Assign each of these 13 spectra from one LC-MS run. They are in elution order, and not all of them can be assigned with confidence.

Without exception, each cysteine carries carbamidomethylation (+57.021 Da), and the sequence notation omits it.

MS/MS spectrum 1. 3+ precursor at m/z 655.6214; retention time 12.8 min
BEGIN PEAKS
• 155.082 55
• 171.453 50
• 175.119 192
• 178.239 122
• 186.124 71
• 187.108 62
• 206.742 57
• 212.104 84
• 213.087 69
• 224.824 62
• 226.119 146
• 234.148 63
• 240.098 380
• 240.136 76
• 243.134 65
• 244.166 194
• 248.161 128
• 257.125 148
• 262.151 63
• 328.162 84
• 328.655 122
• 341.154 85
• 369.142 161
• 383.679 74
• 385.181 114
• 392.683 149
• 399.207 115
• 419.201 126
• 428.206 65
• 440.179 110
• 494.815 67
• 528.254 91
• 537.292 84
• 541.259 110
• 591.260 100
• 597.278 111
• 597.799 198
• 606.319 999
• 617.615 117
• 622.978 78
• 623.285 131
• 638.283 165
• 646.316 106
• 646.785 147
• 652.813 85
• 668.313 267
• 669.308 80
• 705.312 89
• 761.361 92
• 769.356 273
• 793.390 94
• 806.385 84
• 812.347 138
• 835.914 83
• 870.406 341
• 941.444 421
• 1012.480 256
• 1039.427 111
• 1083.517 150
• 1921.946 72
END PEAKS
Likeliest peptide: QQEAAQQAAATTAS(ph)EHSR - almost certain, 98%
Intensity explained: 43%
Organism: Mus musculus
Observed mass: 1963.842 Da
Fragment annotation: 175.119 is y(1); 262.151 is y(2); 399.207 is y(3); 528.254 is y(4); 1039.427 is y(9); 591.260 is y(11)++; 257.125 is b(2); 597.278 is y(5)-H3PO4; 668.313 is y(6)-H3PO4; 769.356 is y(7)-H3PO4; 385.181 is y(7)-H3PO4++; 870.406 is y(8)-H3PO4; 941.444 is y(9)-H3PO4; 1012.480 is y(10)-H3PO4; 1083.517 is y(11)-H3PO4; 240.098 is b(2)-NH3; 369.142 is b(3)-NH3; 440.179 is b(4)-NH3; 638.283 is b(6)-H2O; 328.162 is int(AQQ)

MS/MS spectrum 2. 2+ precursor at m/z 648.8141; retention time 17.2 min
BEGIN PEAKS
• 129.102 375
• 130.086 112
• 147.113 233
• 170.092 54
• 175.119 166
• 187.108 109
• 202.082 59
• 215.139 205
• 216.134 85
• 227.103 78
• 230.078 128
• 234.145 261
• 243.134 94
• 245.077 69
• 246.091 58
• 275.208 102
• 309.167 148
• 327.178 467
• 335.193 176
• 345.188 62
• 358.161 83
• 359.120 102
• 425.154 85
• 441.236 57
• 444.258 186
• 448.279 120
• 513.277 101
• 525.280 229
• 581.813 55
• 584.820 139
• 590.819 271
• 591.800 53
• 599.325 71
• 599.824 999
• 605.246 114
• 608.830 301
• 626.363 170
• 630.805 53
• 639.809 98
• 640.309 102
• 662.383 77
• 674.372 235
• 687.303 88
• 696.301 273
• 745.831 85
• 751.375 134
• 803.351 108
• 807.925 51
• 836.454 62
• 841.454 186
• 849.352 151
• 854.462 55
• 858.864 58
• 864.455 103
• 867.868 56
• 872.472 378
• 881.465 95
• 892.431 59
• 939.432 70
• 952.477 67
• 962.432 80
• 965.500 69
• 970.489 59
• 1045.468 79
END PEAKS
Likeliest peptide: RST(ph)PTPELTSK - more likely than not, 65%; alternatively RS(ph)TPTPELTSK - less likely, 30%
Positional isomers that this scan does not fully resolve.
Organism: Mus musculus
Observed mass: 1295.614 Da
Fragment annotation (first sequence): 147.113 is y(1); 234.145 is y(2); 335.193 is y(3); 448.279 is y(4); 674.372 is y(6); 872.472 is y(8); 425.154 is b(3); 849.352 is b(7); 962.432 is b(8); 129.102 is y(1)-H2O; 130.086 is y(1)-NH3; 216.134 is y(2)-H2O; 854.462 is y(8)-H2O; 327.178 is b(3)-H3PO4; 525.280 is b(5)-H3PO4; 605.246 is b(5)-H2O; 751.375 is b(7)-H3PO4; 864.455 is b(8)-H3PO4; 965.500 is b(9)-H3PO4; 1045.468 is b(9)-H2O; 599.824 is parent-H3PO4++; 639.809 is parent-H2O++; 215.139 is int(LT); 227.103 is int(PE); 243.134 is int(EL); 441.236 is int(TPEL); 640.309 is parent-H2O++ isotope

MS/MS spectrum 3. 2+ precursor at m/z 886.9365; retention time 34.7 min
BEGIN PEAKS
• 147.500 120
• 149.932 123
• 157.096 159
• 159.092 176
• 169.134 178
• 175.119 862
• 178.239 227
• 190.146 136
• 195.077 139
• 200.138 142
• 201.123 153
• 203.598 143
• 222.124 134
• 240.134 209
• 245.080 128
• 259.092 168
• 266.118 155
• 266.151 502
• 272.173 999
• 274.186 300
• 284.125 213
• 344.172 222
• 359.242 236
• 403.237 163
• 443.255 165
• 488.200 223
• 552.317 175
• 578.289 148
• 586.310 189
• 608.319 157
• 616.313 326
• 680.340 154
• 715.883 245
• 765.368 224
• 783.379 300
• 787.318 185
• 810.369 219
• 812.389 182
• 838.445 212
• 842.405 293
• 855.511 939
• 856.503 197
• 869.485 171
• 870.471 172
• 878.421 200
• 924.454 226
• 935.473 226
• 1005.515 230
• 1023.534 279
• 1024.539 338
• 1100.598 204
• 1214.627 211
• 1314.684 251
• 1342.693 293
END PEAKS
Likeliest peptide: (ac)-ASTEGANNMPKQVEVR - almost certain, 99%
Intensity explained: 28%
Organism: Mus musculus
Observed mass: 1771.858 Da
Fragment annotation: 175.119 is y(1); 274.186 is y(2); 403.237 is y(3); 855.511 is y(7); 1100.598 is y(9); 1214.627 is y(10); 1342.693 is y(12); 488.200 is b(5); 787.318 is b(8); 284.125 is b(3)-H2O; 878.421 is parent-NH3++

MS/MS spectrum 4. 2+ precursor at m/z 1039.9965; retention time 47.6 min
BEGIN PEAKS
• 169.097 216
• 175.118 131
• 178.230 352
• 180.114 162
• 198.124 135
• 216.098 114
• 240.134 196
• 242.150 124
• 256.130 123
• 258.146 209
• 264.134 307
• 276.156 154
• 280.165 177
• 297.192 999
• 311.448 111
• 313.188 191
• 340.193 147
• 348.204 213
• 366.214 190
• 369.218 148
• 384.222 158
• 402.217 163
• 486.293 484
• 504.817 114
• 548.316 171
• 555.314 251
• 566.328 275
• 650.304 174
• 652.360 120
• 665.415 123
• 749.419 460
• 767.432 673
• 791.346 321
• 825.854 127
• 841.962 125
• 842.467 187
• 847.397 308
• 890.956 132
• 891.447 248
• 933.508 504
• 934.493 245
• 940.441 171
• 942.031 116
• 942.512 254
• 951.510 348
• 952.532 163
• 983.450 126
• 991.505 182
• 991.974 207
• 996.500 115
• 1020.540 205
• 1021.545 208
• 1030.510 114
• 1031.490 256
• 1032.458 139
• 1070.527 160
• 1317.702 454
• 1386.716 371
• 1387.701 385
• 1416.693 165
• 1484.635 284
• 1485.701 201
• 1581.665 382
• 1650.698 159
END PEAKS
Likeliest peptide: LSPAKS(ph)PSLSPSPPS(ph)PIEK - more likely than not, 65%; alternatively LSPAKS(ph)PSLS(ph)PSPPSPIEK - less likely, 20%; alternatively LSPAKS(ph)PSLSPS(ph)PPSPIEK - less likely, 15%
Positional isomers that this scan does not fully resolve.
Organism: Mus musculus
Observed mass: 2077.978 Da
Fragment annotation (first sequence): 276.156 is y(2); 486.293 is y(4); 847.397 is y(7); 1031.490 is y(9); 983.450 is y(18)++; 369.218 is b(4); 258.146 is y(2)-H2O; 555.314 is y(5)-H3PO4; 652.360 is y(6)-H3PO4; 749.419 is y(7)-H3PO4; 933.508 is y(9)-H3PO4; 1020.540 is y(10)-H3PO4; 1317.702 is y(13)-H3PO4; 890.956 is y(17)-H3PO4++; 280.165 is b(3)-H2O; 566.328 is b(6)-H3PO4; 1030.510 is b(10)-H2O; 256.130 is int(SPA); 297.192 is int(PAK); 1021.545 is y(10)-H3PO4 isotope

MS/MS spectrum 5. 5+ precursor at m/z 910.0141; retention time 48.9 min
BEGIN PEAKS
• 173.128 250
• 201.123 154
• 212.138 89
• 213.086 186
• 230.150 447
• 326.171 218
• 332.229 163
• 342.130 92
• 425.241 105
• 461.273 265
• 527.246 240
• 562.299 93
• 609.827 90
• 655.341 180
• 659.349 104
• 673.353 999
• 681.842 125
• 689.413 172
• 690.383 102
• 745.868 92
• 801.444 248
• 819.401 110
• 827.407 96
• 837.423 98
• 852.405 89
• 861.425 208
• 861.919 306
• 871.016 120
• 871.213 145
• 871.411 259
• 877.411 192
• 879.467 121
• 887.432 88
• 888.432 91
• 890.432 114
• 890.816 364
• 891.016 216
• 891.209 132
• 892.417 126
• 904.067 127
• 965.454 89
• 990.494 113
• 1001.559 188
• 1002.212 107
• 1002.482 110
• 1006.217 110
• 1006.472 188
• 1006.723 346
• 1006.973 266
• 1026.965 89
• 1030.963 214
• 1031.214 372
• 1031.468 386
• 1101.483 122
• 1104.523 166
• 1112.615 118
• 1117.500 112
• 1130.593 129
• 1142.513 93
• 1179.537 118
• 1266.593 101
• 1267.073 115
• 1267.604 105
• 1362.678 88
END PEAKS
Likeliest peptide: VTKPDLVHQEAVDKEES(ph)YESSGEHES(ph)LTMESLKPDEGKK - less likely, 25%; alternatively VTKPDLVHQEAVDKEESYES(ph)SGEHES(ph)LTMESLKPDEGKK - less likely, 20%; alternatively VTKPDLVHQEAVDKEESYESS(ph)GEHES(ph)LTMESLKPDEGKK - less likely, 15%; alternatively VTKPDLVHQEAVDKEESY(ph)ESSGEHES(ph)LTMESLKPDEGKK - less likely, 10%
Positional isomers that this scan does not fully resolve.
Observed mass: 4545.034 Da
Fragment annotation (first sequence): 332.229 is y(3); 461.273 is y(4); 673.353 is y(6); 801.444 is y(7); 1001.559 is y(9); 1130.593 is y(10); 1362.678 is y(12); 681.842 is y(12)++; 201.123 is b(2); 609.827 is b(11)++; 659.349 is b(12)++; 655.341 is y(6)-H2O; 1112.615 is y(10)-H2O; 837.423 is y(15)-H3PO4++; 877.411 is y(15)-H2O++; 173.128 is a(2); 890.432 is parent-H3PO4^5; 326.171 is int(PDL); 342.130 is int(PDE); 425.241 is int(PDLV); 527.246 is int(PDEGK); 562.299 is int(PDLVH)

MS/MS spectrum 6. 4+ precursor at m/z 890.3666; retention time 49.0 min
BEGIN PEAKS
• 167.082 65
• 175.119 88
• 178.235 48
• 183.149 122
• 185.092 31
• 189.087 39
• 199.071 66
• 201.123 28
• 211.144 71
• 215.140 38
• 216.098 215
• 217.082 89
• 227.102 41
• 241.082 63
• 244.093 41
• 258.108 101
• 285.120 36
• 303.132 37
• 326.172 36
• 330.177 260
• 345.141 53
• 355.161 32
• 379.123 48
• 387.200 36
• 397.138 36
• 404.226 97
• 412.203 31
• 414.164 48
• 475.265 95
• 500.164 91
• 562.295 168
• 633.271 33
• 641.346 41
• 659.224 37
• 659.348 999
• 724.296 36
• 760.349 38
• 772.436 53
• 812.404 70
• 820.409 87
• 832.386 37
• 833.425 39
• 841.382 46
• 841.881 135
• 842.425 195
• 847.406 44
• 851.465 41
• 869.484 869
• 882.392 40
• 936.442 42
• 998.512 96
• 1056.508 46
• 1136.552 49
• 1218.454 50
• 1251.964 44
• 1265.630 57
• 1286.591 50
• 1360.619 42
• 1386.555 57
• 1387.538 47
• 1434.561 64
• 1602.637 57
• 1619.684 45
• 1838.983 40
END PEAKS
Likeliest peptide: SQSELDDQHDYDS(ph)VASDEDTDQEPLPSAGATR - less likely, 35%; alternatively SQSELDDQHDYDSVAS(ph)DEDTDQEPLPSAGATR - less likely, 25%; alternatively SQSELDDQHDYDSVASDEDT(ph)DQEPLPSAGATR - less likely, 15%; alternatively SQSELDDQHDY(ph)DSVASDEDTDQEPLPSAGATR - less likely, 10%
Positional isomers that this scan does not fully resolve.
Organism: Mus musculus
Observed mass: 3557.437 Da
Fragment annotation (first sequence): 175.119 is y(1); 404.226 is y(4); 475.265 is y(5); 562.295 is y(6); 659.348 is y(7); 330.177 is y(7)++; 772.436 is y(8); 869.484 is y(9); 216.098 is b(2); 303.132 is b(3); 387.200 is y(4)-NH3; 199.071 is b(2)-NH3; 285.120 is b(3)-H2O; 414.164 is b(4)-H2O; 167.082 is int(PS-H2O); 183.149 is int(PL-CO); 185.092 is int(PS); 189.087 is int(SE-CO); 211.144 is int(PL); 217.082 is int(SE); 227.102 is int(EP); 244.093 is int(DQ); 258.108 is int(QE); 345.141 is int(QSE); 355.161 is int(QEP)

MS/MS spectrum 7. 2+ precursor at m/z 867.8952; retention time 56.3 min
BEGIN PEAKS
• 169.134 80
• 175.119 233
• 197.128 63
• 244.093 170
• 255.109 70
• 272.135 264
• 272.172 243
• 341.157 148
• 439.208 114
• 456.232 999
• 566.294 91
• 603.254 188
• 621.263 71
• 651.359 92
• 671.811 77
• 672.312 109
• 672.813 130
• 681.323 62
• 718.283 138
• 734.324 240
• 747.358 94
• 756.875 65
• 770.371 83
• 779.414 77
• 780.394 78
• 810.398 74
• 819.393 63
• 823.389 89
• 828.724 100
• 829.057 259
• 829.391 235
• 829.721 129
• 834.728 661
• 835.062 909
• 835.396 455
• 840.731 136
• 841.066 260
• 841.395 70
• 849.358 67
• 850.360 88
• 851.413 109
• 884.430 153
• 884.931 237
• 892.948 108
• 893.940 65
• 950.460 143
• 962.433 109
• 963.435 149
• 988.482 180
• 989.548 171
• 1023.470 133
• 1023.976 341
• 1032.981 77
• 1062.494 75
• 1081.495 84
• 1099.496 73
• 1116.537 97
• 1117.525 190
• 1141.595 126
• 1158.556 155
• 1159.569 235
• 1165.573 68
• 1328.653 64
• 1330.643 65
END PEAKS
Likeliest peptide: DGAYATS(ph)PLQHLEPR - about even, 55%; alternatively DGAYAT(ph)SPLQHLEPR - less likely, 25%; alternatively DGAY(ph)ATSPLQHLEPR - less likely, 5%
Positional isomers that this scan does not fully resolve.
Organism: Mus musculus
Observed mass: 1733.776 Da
Fragment annotation (first sequence): 175.119 is y(1); 272.172 is y(2); 651.359 is y(5); 779.414 is y(6); 989.548 is y(8); 1328.653 is y(11); 244.093 is b(3)

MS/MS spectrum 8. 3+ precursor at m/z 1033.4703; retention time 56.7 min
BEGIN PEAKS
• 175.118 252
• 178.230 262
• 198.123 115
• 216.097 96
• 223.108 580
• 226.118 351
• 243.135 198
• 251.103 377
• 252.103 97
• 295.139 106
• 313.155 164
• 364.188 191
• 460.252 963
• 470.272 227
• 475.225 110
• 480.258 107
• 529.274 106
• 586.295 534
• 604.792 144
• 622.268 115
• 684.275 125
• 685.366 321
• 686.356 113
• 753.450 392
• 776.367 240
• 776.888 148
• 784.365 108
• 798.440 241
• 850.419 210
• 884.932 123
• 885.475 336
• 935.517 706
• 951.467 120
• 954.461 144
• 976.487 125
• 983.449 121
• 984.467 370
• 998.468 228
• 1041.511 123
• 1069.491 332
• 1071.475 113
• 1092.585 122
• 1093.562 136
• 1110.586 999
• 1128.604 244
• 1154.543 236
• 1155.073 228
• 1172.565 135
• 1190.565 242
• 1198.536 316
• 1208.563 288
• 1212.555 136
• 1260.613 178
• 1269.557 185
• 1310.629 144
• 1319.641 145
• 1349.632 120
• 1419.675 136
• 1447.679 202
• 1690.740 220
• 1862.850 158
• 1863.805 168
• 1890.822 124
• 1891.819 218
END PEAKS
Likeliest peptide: SYLEEAPERSEGVQDAEPQSLVGS(ph)PSTR - almost certain, 99%
Intensity explained: 56%
Organism: Mus musculus
Observed mass: 3097.389 Da
Fragment annotation: 175.118 is y(1); 460.252 is y(4); 684.275 is y(6); 983.449 is y(9); 1208.563 is y(11); 604.792 is y(11)++; 251.103 is b(2); 364.188 is b(3); 622.268 is b(5); 1447.679 is b(13); 1690.740 is b(15); 1890.822 is b(17); 529.274 is y(5)-H3PO4; 586.295 is y(6)-H3PO4; 685.366 is y(7)-H3PO4; 798.440 is y(8)-H3PO4; 885.475 is y(9)-H3PO4; 1110.586 is y(11)-H3PO4; 1190.565 is y(11)-H2O; 1041.511 is y(20)-H3PO4++; 1154.543 is y(22)-H3PO4++; 475.225 is b(4)-H2O; 1319.641 is b(25)-H3PO4++; 223.108 is a(2); 1419.675 is a(13); 1862.850 is a(17); 198.123 is int(PQ-CO); 216.097 is int(QS); 226.118 is int(PQ); 243.135 is int(LE); 1891.819 is b(17) isotope

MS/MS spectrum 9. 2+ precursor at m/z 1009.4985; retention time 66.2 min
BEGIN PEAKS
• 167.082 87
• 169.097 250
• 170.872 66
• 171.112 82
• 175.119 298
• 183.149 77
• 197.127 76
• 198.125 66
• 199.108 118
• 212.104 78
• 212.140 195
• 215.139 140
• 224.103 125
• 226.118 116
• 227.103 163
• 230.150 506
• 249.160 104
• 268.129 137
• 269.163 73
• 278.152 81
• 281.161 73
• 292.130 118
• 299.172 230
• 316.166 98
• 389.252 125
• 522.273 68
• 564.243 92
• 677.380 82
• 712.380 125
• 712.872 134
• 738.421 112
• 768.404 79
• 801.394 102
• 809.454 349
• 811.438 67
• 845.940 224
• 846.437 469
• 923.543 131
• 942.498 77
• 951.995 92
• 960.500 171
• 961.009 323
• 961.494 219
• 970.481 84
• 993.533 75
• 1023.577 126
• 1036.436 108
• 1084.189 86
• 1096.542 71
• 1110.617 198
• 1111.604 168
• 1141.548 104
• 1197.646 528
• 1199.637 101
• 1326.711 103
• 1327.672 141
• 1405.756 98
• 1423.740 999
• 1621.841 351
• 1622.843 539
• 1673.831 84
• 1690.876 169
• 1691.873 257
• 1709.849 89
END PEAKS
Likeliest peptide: TKS(ph)PTPESSTIASYVTLR - almost certain, 99%
Intensity explained: 61%
Organism: Mus musculus
Observed mass: 2016.982 Da
Fragment annotation: 175.119 is y(1); 389.252 is y(3); 738.421 is y(6); 809.454 is y(7); 1023.577 is y(9); 1110.617 is y(10); 1197.646 is y(11); 1326.711 is y(12); 1423.740 is y(13); 712.380 is y(13)++; 1621.841 is y(15); 811.438 is y(15)++; 230.150 is b(2); 1405.756 is y(13)-H2O; 1690.876 is y(16)-H3PO4; 845.940 is y(16)-H3PO4++; 212.140 is b(2)-H2O; 299.172 is b(3)-H3PO4; 960.500 is parent-H3PO4++; 171.112 is int(PT-CO); 197.127 is int(TI-H2O); 199.108 is int(PT); 215.139 is int(TI); 227.103 is int(PE); 961.009 is parent-H3PO4++ isotope; 1622.843 is y(15) isotope; 1691.873 is y(16)-H3PO4 isotope

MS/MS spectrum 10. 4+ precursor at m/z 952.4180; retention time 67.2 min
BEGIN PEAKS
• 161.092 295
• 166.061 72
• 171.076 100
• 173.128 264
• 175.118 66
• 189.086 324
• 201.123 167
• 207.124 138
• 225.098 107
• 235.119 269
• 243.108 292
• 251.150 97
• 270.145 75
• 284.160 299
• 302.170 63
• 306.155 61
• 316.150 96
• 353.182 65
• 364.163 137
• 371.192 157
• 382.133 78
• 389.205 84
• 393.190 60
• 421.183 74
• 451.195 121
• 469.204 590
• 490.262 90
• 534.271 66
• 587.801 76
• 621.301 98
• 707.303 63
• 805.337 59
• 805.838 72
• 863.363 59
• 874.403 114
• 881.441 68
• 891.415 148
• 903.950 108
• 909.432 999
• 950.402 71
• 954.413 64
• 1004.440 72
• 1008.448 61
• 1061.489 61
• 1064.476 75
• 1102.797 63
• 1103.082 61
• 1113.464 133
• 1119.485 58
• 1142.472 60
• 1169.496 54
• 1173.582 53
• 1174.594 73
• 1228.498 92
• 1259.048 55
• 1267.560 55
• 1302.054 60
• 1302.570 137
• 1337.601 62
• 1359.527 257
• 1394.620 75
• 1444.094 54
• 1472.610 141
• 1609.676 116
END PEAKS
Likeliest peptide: TSLSLDAPHPSS(ph)PNSDNVGQLHIMDYNETHPEHS - more likely than not, 75%; alternatively TSLSLDAPHPS(ph)SPNSDNVGQLHIMDYNETHPEHS - less likely, 10%
Positional isomers that this scan does not fully resolve.
Organism: Mus musculus
Observed mass: 3805.643 Da
Fragment annotation (first sequence): 243.108 is y(2); 469.204 is y(4); 707.303 is y(6); 950.402 is y(8); 1113.464 is y(9); 1228.498 is y(10); 1359.527 is y(11); 1472.610 is y(12); 1609.676 is y(13); 805.337 is y(13)++; 954.413 is y(16)++; 1267.560 is y(22)++; 189.086 is b(2); 302.170 is b(3); 389.205 is b(4); 225.098 is y(2)-H2O; 451.195 is y(4)-H2O; 1259.048 is y(22)-NH3++; 1302.054 is y(23)-H3PO4++; 171.076 is b(2)-H2O; 284.160 is b(3)-H2O; 371.192 is b(4)-H2O; 161.092 is a(2); 173.128 is int(SL-CO); 201.123 is int(SL); 207.124 is int(PH-CO); 235.119 is int(PH); 251.150 is int(LH); 306.155 is int(APH); 316.150 is int(SLD); 364.163 is int(HPE); 421.183 is int(DAPH); 805.838 is y(13)++ isotope

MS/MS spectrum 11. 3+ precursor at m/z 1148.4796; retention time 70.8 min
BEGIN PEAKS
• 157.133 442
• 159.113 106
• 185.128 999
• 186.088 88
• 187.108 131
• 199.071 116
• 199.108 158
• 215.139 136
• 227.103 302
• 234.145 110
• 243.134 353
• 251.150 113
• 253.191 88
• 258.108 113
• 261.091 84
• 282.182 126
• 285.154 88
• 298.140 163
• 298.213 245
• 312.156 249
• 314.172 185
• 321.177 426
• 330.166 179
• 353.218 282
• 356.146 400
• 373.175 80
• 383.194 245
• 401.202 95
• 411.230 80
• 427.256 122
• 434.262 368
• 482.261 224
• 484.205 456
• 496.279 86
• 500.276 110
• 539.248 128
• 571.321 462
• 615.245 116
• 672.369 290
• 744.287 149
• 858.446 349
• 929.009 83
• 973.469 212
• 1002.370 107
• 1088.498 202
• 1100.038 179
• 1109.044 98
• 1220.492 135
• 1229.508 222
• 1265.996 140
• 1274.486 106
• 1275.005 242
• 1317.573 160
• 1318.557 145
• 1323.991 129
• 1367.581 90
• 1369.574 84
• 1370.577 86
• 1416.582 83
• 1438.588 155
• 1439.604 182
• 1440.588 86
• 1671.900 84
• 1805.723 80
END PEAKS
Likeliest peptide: IALESVGQPEEQMESGNCS(ph)GGDDDWTHLSSK - about even, 50%; alternatively IALESVGQPEEQMES(ph)GNCSGGDDDWTHLSSK - less likely, 35%
Positional isomers that this scan does not fully resolve.
Organism: Mus musculus
Observed mass: 3442.417 Da
Fragment annotation (first sequence): 234.145 is y(2); 321.177 is y(3); 434.262 is y(4); 571.321 is y(5); 672.369 is y(6); 858.446 is y(7); 973.469 is y(8); 1088.498 is y(9); 1317.573 is y(12); 185.128 is b(2); 298.213 is b(3); 427.256 is b(4); 1416.582 is y(26)-H3PO4++; 496.279 is b(5)-H2O; 157.133 is a(2); 285.154 is int(VGQ); 312.156 is int(LES-H2O); 314.172 is int(ALE); 330.166 is int(LES); 356.146 is int(PEE); 373.175 is int(ESVG); 401.202 is int(ALES); 484.205 is int(QPEE); 615.245 is int(PEEQM); 744.287 is int(PEEQME)

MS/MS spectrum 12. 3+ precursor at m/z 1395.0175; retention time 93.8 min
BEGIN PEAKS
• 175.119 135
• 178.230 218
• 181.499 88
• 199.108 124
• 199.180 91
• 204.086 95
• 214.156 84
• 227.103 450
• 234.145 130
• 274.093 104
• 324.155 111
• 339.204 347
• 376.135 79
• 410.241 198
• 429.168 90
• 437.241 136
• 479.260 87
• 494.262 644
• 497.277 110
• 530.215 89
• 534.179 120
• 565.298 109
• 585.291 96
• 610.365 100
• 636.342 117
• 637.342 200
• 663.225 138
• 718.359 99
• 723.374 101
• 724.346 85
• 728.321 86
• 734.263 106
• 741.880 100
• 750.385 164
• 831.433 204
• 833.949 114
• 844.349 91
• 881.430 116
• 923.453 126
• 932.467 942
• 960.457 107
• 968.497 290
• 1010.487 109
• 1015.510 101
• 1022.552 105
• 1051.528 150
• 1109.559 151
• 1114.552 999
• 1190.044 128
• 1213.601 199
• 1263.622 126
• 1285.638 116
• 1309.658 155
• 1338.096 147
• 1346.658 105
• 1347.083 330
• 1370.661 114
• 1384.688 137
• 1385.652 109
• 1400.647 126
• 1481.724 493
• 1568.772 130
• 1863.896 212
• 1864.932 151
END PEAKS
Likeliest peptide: LLPEPLQASLWS(ph)PSAVCGMTTPPTSPGNVPADLSHPYSK - about even, 55%; alternatively LLPEPLQAS(ph)LWSPSAVCGMTTPPTSPGNVPADLSHPYSK - less likely, 15%; alternatively LLPEPLQASLWSPS(ph)AVCGMTTPPTSPGNVPADLSHPYSK - less likely, 10%; alternatively LLPEPLQASLWSPSAVCGMTT(ph)PPTSPGNVPADLSHPYSK - less likely, 10%
Positional isomers that this scan does not fully resolve.
Organism: Mus musculus
Observed mass: 4182.031 Da
Fragment annotation (first sequence): 234.145 is y(2); 199.108 is y(3)++; 494.262 is y(4); 718.359 is y(6); 831.433 is y(7); 1114.552 is y(10); 1213.601 is y(11); 1384.688 is y(13); 1481.724 is y(14); 1568.772 is y(15); 1863.896 is y(18); 932.467 is y(18)++; 1309.658 is y(12)-H2O; 923.453 is y(18)-H2O++; 199.180 is a(2); 227.103 is int(PE); 324.155 is int(PEP); 339.204 is int(PLQ); 410.241 is int(PLQA); 437.241 is int(LPEP); 565.298 is int(PEPLQ)

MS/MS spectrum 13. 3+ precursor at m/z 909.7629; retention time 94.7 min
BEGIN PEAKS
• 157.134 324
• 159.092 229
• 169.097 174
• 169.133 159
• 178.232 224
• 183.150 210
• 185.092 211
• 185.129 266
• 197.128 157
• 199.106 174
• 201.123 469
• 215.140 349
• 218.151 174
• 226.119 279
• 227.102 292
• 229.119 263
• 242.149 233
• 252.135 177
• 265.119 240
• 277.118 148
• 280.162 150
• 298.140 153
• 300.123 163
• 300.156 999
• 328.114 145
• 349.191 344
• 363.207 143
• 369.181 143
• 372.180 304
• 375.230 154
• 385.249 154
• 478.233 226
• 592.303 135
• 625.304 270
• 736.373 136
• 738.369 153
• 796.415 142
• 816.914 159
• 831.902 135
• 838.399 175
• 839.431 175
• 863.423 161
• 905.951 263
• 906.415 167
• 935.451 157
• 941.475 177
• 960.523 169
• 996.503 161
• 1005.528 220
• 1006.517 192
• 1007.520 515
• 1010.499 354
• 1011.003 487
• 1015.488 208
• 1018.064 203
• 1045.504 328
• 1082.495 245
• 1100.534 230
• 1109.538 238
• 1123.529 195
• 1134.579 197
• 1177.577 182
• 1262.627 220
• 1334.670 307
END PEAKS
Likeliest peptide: IADLQS(ph)PLFRGPDDDPATLFEMAK - highly likely, 90%
Intensity explained: 33%
Organism: Mus musculus
Observed mass: 2726.267 Da
Fragment annotation: 218.151 is y(2); 349.191 is y(3); 478.233 is y(4); 625.304 is y(5); 839.431 is y(7); 1007.520 is y(9); 831.902 is y(15)++; 1010.499 is y(18)++; 185.129 is b(2); 300.156 is b(3); 201.123 is y(2)-NH3; 157.134 is a(2); 328.114 is int(PDD); 1011.003 is y(18)++ isotope

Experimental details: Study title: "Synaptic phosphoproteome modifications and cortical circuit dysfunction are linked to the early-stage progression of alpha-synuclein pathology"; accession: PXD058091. In terms of species, the sample is from Mus musculus. The sample: strain: C57; material: sensorimotor cortex homogenate; treatment: monomeric alpha-synuclein (control); time: 3 months post-injection; extract: phosphopeptide enrichment (PolyMAC). Protein digestion was performed with trypsin. Instrument = Orbitrap Fusion Lumos; fragmentation = HCD.